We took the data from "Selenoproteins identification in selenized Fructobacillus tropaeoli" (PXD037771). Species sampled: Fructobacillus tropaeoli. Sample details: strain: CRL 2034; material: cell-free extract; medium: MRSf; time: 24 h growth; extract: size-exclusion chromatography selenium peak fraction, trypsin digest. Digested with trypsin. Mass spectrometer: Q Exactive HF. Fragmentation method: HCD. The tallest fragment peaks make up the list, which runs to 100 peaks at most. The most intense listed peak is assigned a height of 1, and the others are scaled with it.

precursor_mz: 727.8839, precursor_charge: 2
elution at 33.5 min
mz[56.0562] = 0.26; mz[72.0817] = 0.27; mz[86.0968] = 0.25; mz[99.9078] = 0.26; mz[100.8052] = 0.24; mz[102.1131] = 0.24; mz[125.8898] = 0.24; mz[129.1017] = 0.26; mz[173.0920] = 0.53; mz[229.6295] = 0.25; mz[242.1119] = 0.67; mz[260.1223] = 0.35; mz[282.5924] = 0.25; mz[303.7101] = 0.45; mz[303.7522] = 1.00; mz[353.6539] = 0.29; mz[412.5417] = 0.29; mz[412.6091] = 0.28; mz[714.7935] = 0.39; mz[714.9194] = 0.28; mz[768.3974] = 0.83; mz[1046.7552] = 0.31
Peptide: TASVNTIPHSTGAAK, probability 60%
Peak identities: y8 = 768.3974, b2 = 173.0920, b3 = 260.1223, y1-H2O = 129.1017, b3-H2O = 242.1119, immonium V = 72.0817, immonium L/I = 86.0968